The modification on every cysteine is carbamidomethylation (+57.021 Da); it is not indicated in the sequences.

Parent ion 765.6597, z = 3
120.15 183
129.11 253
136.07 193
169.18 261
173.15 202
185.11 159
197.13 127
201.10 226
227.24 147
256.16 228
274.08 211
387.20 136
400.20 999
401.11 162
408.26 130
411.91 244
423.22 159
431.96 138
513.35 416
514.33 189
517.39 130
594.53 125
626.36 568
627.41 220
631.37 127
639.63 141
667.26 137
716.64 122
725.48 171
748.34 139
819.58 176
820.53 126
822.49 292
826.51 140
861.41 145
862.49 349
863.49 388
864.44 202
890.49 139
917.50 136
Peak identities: -
Peptide candidates: unassigned
Measured neutral mass: 2293.957 Da

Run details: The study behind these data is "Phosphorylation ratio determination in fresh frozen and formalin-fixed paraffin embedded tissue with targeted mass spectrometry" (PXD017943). In terms of species, the sample is from Homo sapiens. Sample conditions: material: fresh frozen brain tissue; clinical group: normal brain. The instrument was Orbitrap Fusion Lumos. Fragment tolerance: 0.5 m/z.